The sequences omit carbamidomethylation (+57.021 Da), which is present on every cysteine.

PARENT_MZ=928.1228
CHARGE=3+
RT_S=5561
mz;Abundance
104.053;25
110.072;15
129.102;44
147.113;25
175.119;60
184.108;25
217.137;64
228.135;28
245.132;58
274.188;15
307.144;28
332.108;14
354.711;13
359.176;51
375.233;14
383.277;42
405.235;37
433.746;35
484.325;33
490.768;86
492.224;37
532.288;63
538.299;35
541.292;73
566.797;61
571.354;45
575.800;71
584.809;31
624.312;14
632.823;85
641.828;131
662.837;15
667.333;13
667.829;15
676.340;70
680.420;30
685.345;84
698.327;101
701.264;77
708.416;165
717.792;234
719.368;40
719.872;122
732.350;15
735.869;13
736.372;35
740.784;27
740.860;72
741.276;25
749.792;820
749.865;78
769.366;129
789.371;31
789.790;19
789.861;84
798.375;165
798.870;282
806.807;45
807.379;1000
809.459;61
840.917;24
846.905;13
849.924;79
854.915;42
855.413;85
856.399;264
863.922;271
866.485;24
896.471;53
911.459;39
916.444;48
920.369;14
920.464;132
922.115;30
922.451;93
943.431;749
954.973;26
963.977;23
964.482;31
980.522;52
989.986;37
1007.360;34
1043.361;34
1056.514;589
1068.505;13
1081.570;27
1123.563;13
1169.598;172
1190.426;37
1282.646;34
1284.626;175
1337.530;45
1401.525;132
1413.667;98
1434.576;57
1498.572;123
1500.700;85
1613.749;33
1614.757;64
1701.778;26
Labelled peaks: {"y1 +R": 175.119, "y2 +V": 274.188, "y3 +T": 375.233, "y4 +Y": 538.299, "y5 +C": 698.327, "y6 +A": 769.366, "y7 +S": 856.399, "y8 +S": 943.431, "y9 +L": 1056.514, "y10 +I": 1169.598, "y11 +D": 1284.626, "y12 +E": 1413.667, "y13 +S": 1500.700, "y14 +N": 1614.757, "y15 +S": 1701.778, "b3 +RLL": 383.277, "b4 +T": 484.325, "b5 +S": 571.354, "b6 +H": 708.416, "b6^2": 354.711, "b7 +T": 809.459, "b7^2": 405.235, "b8 +G": 866.485, "b8^2": 433.746, "b9 +N": 980.522, "b9^2": 490.768, "b10 +T": 1081.570, "b10^2": 541.292, "b11^2 +S": 584.809, "b12 +N": 1282.646, "b12^2": 641.828, "b13^2 +S": 685.345, "b14^2 +E": 749.865, "b15 +D": 1613.749, "b15^2": 807.379, "b16^2 +I": 863.922, "b17^2 +L": 920.464, "b18^2 +S": 963.977, "b10-H2O^2": 532.288, "b11-H2O^2": 575.800, "b12-H2O^2": 632.823, "b13-H2O^2": 676.340, "b14-H2O^2": 740.860, "b15-H2O^2": 798.375, "b15-NH3^2": 798.870, "b16-H2O^2": 854.915, "b16-NH3^2": 855.413, "b17-H2O^2": 911.459, "b18-H2O^2": 954.973, "a6": 680.420, "precursor-H2O^3": 922.115, "precursor-NH3^3": 922.451, "SED internal": 332.108, "immonium H": 110.072, "b18^2 iso1": 964.482}
Top hit: RLLTSHTGNTSNSEDILSSACYTVR [99%]
Molecular formula: C114H188N36O43S
Theoretical neutral mass: 2781.3352 Da
Precursor mass error: +4.1 ppm
Explained intensity: 69%
Bond coverage: 22 of 24
Source protein: Plakophilin-1 (PKP1, Q13835)
Species: Homo sapiens
Precursor neutral mass: 2781.347 Da
Further peaks fit a co-eluting peptide: MLNPPNFCEM(+15.99)DGQCK (2+), giving y1 147.113, b2 245.132, y2 307.144, b3 359.176, y4 492.224, y8 1043.361, y9 1190.426, y11 1401.525, y12 1498.572

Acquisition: Source species: Homo sapiens. Sample conditions: material: stimulated saliva; extract: LysC and trypsin digest; method: nano-LC C18 reversed phase, Q Exactive HF, top12 DDA HCD. Precursor fragmentation: HCD.